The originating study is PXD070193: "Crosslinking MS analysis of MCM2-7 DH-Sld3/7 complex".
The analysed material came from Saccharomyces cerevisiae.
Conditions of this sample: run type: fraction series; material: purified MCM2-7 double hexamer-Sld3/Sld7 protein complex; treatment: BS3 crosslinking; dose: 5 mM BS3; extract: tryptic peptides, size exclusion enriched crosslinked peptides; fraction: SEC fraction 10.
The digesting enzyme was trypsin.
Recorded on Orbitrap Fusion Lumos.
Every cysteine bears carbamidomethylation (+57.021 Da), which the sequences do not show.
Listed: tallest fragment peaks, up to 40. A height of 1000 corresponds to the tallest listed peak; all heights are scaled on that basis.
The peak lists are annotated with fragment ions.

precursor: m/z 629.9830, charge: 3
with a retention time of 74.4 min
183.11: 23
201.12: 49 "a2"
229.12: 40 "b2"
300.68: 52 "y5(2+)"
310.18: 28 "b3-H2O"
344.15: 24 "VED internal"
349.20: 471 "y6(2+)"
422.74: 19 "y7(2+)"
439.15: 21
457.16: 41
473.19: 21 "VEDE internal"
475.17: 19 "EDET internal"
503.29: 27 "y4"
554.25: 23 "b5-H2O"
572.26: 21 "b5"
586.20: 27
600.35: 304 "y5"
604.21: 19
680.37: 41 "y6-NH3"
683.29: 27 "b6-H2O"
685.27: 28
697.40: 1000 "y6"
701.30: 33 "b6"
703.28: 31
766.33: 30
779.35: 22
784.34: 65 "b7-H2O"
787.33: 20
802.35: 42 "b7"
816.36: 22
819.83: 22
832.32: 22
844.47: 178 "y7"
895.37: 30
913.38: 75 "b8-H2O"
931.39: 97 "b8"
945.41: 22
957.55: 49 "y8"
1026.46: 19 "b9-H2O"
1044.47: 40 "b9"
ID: EVVEDETELFPPNLTR (confidence 0.99)
Mods: none
Precursor error: +0.5 ppm
Bond coverage: 9 of 15
From protein: DNA replication licensing factor MCM7 (MCM7, P38132)
Taxon: Saccharomyces cerevisiae
Neutral mass: 1886.927 Da